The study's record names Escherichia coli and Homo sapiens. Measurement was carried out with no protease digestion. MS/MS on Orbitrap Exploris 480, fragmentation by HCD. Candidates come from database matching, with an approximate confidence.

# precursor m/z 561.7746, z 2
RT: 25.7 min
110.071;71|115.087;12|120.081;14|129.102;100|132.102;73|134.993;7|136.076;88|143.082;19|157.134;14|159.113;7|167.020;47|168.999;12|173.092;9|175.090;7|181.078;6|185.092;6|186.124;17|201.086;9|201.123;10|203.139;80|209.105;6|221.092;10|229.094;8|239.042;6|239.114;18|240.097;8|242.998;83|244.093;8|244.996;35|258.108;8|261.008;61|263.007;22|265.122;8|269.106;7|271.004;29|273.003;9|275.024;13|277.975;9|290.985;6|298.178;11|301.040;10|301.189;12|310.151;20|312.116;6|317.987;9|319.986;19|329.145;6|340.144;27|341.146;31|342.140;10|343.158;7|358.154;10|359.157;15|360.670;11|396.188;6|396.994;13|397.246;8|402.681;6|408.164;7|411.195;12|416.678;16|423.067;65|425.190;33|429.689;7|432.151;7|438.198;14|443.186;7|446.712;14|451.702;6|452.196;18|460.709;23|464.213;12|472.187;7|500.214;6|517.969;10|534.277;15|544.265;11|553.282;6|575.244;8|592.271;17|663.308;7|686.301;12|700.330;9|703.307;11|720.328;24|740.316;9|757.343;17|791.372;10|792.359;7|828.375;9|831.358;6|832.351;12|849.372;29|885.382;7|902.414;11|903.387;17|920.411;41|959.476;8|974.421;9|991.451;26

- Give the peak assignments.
  132.102	y1
203.139	y2
959.476	y9
221.092	b2
464.213	b4
592.271	b5
720.328	b6
360.670	b6 2+
849.372	b7
425.190	b7 2+
920.411	b8
460.709	b8 2+
991.451	b9
757.343	y7-NH3
575.244	b5-NH3
703.307	b6-NH3
831.358	b7-H2O
832.351	b7-NH3
416.678	b7-NH3 2+
903.387	b8-NH3
451.702	b8-H2O 2+
452.196	b8-NH3 2+
974.421	b9-NH3
329.145	internal-QEA
136.076	imm Y

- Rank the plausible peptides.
  1. YGKDQQEAAL - 0.99